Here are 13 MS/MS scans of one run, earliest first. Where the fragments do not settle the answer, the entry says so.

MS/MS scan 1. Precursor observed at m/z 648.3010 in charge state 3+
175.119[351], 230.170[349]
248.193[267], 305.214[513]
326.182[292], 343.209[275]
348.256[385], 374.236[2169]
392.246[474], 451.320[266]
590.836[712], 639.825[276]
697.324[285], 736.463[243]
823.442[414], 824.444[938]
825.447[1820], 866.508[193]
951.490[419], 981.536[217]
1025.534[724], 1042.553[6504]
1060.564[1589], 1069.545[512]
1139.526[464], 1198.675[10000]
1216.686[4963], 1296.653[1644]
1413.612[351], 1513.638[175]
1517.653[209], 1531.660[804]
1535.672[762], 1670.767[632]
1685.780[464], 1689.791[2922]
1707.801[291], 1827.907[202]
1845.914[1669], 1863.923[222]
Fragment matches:
intact tag 305.21
b1+ 392.25
y1+ 451.32
y3+ 736.46
Best hit: (+304.21)-SSS(+79.97)DSDDEERK(+304.21), probability 35% / (+304.21)-SS(+79.97)SDSDDEERK(+304.21), probability 25% / (+304.21)-SSSDS(+79.97)DDEERK(+304.21), probability 25% / none of these, probability 15%

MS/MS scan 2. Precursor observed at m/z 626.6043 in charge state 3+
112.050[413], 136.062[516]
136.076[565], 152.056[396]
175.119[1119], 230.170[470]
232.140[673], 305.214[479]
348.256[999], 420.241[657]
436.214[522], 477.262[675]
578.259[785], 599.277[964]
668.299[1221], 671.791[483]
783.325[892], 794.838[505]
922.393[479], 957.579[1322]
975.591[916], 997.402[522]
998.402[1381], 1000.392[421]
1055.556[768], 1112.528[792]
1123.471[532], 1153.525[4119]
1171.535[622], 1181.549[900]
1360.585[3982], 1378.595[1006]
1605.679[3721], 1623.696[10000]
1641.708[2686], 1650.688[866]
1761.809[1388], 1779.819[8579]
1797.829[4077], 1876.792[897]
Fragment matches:
immonium Y 136.08
y1+ 175.12
intact tag 305.21
b1+ 420.24
y4+ 436.21
b2+ 477.26
y5+ 599.28
y6-H3PO4+ 668.30
y7-H3PO4+ 783.33
b8+ 1112.53
b9-H3PO4+ 1181.55
y13-H3PO4+ 1360.59
Best hit: (+304.21)-DGYGGSRDS(+79.97)YSSSR, probability 98%

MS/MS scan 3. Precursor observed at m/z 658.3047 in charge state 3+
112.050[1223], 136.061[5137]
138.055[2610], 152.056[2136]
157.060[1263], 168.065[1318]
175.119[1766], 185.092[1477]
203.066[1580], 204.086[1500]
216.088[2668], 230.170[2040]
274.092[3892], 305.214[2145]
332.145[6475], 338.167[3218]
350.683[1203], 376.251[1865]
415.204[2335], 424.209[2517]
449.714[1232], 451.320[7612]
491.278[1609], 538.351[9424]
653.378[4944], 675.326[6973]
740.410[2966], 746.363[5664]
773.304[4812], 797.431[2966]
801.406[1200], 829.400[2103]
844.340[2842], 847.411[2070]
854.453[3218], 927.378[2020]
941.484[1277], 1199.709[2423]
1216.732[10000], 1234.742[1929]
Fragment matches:
int. SD 203.07
intact tag 305.21
b1+ 376.25
y1+ 451.32
b2+ 491.28
y2+ 538.35
y3+ 653.38
b4-H3PO4+ 675.33
y4+ 740.41
b5-H3PO4+ 746.36
b4+ 773.30
y5+ 797.43
b5+ 844.34
b6-H3PO4+ 847.41
y6+ 854.45
b6-H2O+ 927.38
y7+ 941.48
Best hit: (+304.21)-ADS(+79.97)DATSSGGSDSK(+304.21), probability 99%

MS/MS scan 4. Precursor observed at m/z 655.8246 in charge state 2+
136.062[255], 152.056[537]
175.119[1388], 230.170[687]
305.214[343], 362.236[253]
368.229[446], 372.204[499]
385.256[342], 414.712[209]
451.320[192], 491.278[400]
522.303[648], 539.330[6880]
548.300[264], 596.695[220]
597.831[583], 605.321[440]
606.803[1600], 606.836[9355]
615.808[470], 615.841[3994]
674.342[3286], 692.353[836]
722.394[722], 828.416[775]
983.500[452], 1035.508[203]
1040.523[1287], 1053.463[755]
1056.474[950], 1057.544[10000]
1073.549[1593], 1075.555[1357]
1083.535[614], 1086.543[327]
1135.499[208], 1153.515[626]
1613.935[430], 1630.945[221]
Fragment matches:
y1+ 175.12
intact tag 305.21
b1+ 362.24
y3-NH3+ 368.23
y3+ 385.26
b2+ 491.28
y5-NH3+ 522.30
y5+ 539.33
b3+ 548.30
b4+ 605.32
prec-H3PO4++ 606.84
b5-H3PO4+ 674.34
y8-H3PO4+ 722.39
b7-H3PO4+ 828.42
Best hit: (+304.21)-GEGGS(+79.97)PGPIR, probability 99%

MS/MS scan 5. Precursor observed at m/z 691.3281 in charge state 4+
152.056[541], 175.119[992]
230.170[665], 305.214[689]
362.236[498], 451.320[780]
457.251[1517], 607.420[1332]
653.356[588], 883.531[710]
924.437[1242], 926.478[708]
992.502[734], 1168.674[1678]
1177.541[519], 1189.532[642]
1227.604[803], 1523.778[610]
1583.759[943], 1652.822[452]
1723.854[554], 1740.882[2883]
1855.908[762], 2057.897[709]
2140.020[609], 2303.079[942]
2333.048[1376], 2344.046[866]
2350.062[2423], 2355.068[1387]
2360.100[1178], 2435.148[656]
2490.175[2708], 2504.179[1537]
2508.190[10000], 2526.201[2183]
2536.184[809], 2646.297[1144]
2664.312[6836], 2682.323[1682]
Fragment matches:
y1+ 175.12
intact tag 305.21
b1+ 362.24
y2+ 607.42
y4+ 883.53
b6-H3PO4+ 924.44
y6+ 1168.67
y9-NH3+ 1523.78
y10-NH3+ 1652.82
y11-NH3+ 1723.85
y11+ 1740.88
y12+ 1855.91
b15-H3PO4+ 2057.90
y15-H3PO4+ 2140.02
y16-H3PO4+ 2303.08
Best hit: (+304.21)-GYSS(+79.97)QDAEEQDREFEK(+304.21)R, probability 55% / (+304.21)-GYS(+79.97)SQDAEEQDREFEK(+304.21)R, probability 40%

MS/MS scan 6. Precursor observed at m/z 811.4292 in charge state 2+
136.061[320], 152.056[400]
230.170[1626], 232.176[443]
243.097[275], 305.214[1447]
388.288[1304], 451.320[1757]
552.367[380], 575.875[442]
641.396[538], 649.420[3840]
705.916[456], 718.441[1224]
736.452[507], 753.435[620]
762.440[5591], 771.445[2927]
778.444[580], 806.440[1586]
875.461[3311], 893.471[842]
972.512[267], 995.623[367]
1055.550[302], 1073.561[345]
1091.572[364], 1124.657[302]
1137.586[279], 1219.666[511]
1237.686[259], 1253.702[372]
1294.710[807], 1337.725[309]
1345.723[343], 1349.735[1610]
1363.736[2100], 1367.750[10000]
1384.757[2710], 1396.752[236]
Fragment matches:
b2+ 243.10
intact tag 305.21
y1+ 451.32
y2+ 552.37
y5-H3PO4++ 575.88
y6-H3PO4++ 641.40
y3+ 649.42
y7-H3PO4++ 705.92
y4-H3PO4+ 718.44
prec-H3PO4++ 762.44
a4+ 778.44
b4+ 806.44
b5-H3PO4+ 875.46
b6-H3PO4+ 972.51
b7-H3PO4+ 1073.56
Best hit: (+42.01)-AEMK(+304.21)S(+79.97)PTK(+304.21), probability 99%

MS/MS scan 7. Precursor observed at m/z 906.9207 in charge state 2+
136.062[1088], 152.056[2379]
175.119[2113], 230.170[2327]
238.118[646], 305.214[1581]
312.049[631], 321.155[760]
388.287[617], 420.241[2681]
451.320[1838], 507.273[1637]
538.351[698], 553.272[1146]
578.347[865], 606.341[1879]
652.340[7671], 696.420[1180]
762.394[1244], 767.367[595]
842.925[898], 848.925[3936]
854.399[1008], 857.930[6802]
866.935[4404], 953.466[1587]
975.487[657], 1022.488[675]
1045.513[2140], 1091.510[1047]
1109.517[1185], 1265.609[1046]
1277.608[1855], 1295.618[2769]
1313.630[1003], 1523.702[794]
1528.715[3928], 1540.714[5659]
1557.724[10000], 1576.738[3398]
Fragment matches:
y1+ 175.12
intact tag 305.21
y2-NH3+ 321.16
b1+ 420.24
b2+ 507.27
y4+ 553.27
a3+ 578.35
b3+ 606.34
y5+ 652.34
b5-H3PO4+ 762.39
y6+ 767.37
y7+ 854.40
prec-H3PO4++ 857.93
y8+ 953.47
y9-H3PO4+ 1022.49
y10-H3PO4+ 1109.52
y12-H3PO4+ 1295.62
Best hit: (+304.21)-DSVSS(+79.97)VSDVSQYR, probability 85% / (+304.21)-DSVS(+79.97)SVSDVSQYR, probability 10%

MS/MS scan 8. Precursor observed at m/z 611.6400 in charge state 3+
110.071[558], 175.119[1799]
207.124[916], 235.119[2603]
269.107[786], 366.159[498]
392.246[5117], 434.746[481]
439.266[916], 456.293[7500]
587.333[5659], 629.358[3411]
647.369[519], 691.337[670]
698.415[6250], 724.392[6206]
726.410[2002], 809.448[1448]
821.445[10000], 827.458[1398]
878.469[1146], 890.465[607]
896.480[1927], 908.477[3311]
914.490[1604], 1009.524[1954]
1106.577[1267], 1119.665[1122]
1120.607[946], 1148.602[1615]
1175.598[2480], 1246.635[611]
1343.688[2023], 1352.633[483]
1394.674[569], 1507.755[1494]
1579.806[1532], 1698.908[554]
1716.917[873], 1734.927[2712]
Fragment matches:
immonium H 110.07
y1+ 175.12
int. PH-CO 207.12
int. PH 235.12
int. HM 269.11
int. PHM 366.16
b1+ 392.25
y4-NH3+ 439.27
y4+ 456.29
y5+ 587.33
b4-H3PO4+ 629.36
y6+ 724.39
b5-H3PO4+ 726.41
y7+ 821.45
b6-H3PO4+ 827.46
y8-H2O+ 890.47
y8+ 908.48
b7-H3PO4+ 914.49
y9+ 1009.52
y10+ 1106.58
b9-H3PO4+ 1148.60
y11-H3PO4+ 1175.60
y12-H3PO4+ 1246.64
y13-H3PO4+ 1343.69
Best hit: (+304.21)-SPAS(+79.97)PTSPHMPALR, probability 98%

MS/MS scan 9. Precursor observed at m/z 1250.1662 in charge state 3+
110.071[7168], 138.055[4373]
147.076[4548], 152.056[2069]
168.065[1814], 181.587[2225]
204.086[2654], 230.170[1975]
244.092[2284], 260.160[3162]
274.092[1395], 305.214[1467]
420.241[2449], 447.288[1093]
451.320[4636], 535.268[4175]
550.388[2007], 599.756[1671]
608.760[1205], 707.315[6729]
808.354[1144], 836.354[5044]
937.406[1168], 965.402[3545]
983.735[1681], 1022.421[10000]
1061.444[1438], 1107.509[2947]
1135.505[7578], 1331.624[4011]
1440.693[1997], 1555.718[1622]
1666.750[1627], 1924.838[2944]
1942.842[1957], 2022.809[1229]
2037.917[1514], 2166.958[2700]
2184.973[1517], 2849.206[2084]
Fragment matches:
immonium H 110.07
y1+ 147.08
int. QD 244.09
y2+ 260.16
intact tag 305.21
b1+ 420.24
b2+ 535.27
b4+ 707.32
b5+ 836.35
a6+ 937.41
b6+ 965.40
b7+ 1022.42
a8+ 1107.51
b8+ 1135.51
b10-H3PO4+ 1331.62
b12-H3PO4+ 1555.72
b15-H3PO4+ 1942.84
b15-H2O+ 2022.81
b17-H3PO4+ 2184.97
Best hit: (+304.21)-DDGDEEGLLT(+79.97)HSEEELEHS(+79.97)QDTDAEDGALQ, probability 35% / (+304.21)-DDGDEEGLLTHS(+79.97)EEELEHS(+79.97)QDTDAEDGALQ, probability 25% / (+304.21)-DDGDEEGLLT(+79.97)HSEEELEHSQDT(+79.97)DAEDGALQ, probability 15% / (+304.21)-DDGDEEGLLTHS(+79.97)EEELEHSQDT(+79.97)DAEDGALQ, probability 10%

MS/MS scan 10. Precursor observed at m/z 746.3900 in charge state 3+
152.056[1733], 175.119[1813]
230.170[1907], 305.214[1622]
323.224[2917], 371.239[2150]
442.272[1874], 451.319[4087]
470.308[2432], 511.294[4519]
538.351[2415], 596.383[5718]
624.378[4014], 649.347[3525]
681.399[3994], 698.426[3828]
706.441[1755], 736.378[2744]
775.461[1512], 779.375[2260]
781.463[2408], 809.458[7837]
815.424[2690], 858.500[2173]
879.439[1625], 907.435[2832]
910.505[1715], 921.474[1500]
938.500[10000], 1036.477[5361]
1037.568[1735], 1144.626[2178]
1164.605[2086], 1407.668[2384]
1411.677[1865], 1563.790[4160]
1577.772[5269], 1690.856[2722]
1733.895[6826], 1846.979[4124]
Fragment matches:
intact tag 305.21
y1+ 451.32
y2+ 538.35
b4+ 649.35
y4+ 706.44
b5+ 736.38
y5-H3PO4+ 775.46
b9+ 1164.61
Best hit: (+304.21)-ADASSLTVDVTS(+79.97)PASK(+304.21), probability 85% / none of these, probability 15%

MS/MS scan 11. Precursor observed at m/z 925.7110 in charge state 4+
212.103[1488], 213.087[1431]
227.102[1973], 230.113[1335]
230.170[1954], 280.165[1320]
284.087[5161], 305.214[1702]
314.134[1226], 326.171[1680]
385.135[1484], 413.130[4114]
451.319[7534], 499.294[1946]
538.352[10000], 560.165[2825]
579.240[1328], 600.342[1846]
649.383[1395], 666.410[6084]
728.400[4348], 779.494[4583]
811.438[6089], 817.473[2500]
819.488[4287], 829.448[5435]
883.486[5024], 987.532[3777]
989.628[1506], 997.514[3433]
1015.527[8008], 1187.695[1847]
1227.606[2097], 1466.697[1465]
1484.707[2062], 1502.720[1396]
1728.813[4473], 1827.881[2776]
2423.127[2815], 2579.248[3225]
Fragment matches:
int. TQ-H2O 212.10
int. PD 213.09
int. PE 227.10
int. TQ 230.11
intact tag 305.21
int. PDT 314.13
int. PEV 326.17
y1+ 451.32
b2+ 499.29
y2+ 538.35
b3+ 600.34
y3-NH3+ 649.38
y3+ 666.41
b4+ 728.40
y4+ 779.49
b5-H2O+ 811.44
b5+ 829.45
a6+ 987.53
y6+ 989.63
b6-H2O+ 997.51
b6+ 1015.53
y8-H3PO4+ 1187.70
b8+ 1227.61
b11-H2O+ 1484.71
b11+ 1502.72
b13+ 1728.81
b14+ 1827.88
Best hit: (+304.21)-GHTQTWPDTSSPEVMQTQVES(+79.97)PLLQSK(+304.21), probability 90% / (+304.21)-GHTQTWPDTSSPEVMQT(+79.97)QVESPLLQSK(+304.21), probability 10%

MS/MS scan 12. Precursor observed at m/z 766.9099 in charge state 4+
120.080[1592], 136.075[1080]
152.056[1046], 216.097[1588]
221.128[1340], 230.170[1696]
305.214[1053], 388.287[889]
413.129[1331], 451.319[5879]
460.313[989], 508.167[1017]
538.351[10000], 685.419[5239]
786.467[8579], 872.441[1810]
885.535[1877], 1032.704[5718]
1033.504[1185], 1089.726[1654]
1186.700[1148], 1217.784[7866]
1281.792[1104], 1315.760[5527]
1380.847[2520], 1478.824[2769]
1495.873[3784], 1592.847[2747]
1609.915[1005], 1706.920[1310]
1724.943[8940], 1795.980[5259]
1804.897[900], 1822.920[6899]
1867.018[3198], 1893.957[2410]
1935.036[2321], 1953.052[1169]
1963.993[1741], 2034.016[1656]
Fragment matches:
immonium F 120.08
immonium Y 136.08
int. SQ 216.10
intact tag 305.21
y1+ 451.32
b3-H3PO4++ 460.31
int. YDND 508.17
y2+ 538.35
y3+ 685.42
y4+ 786.47
y5+ 885.54
b4-H3PO4+ 1032.70
b5-H3PO4+ 1089.73
b6-H3PO4+ 1217.78
b6+ 1315.76
b7-H3PO4+ 1380.85
b7+ 1478.82
b8-H3PO4+ 1495.87
b9-H3PO4+ 1609.92
b10-H3PO4+ 1724.94
b11-H3PO4+ 1795.98
b10-H2O+ 1804.90
b10+ 1822.92
b12-H3PO4+ 1867.02
b11+ 1893.96
b13-H2O+ 2034.02
Best hit: (+304.21)-K(+304.21)LS(+79.97)IGQYDNDAASQVTFSK(+304.21), probability 99%

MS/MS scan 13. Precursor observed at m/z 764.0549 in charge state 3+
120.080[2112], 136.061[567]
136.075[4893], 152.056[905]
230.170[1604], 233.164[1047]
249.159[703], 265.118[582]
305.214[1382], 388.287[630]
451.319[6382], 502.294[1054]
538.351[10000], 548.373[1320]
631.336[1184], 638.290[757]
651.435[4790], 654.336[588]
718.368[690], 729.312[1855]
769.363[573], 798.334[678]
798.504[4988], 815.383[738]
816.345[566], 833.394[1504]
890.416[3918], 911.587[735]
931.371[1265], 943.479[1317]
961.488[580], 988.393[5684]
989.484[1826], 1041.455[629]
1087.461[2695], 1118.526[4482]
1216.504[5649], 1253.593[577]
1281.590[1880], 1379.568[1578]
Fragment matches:
immonium F 120.08
immonium Y 136.08
intact tag 305.21
y1+ 451.32
b2-H3PO4+ 502.29
y2+ 538.35
b3-H3PO4+ 631.34
y3+ 651.44
b4-H3PO4+ 718.37
b3+ 729.31
b4-H2O+ 798.33
y4+ 798.50
b4+ 816.35
b5-H3PO4+ 833.39
b6-H3PO4+ 890.42
y5+ 911.59
b5+ 931.37
b6+ 988.39
b7-H3PO4+ 989.48
b7+ 1087.46
b8-H3PO4+ 1118.53
b8+ 1216.50
b9-H3PO4+ 1281.59
b9+ 1379.57
Best hit: (+304.21)-S(+79.97)QESDGVEYIFISK(+304.21), probability 99%

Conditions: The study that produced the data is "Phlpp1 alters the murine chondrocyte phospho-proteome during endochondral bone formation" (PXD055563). The biological material was derived from Mus musculus. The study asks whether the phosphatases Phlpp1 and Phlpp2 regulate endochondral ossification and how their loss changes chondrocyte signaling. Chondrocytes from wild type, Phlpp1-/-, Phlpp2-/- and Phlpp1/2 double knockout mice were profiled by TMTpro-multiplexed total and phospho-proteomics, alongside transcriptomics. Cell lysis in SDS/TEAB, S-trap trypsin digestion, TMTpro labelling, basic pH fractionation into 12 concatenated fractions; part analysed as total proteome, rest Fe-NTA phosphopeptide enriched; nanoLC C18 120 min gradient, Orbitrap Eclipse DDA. Sample conditions: material: chondrocytes; extract: phosphopeptide enriched (Fe-NTA); fraction: 07. Protein cleavage by trypsin.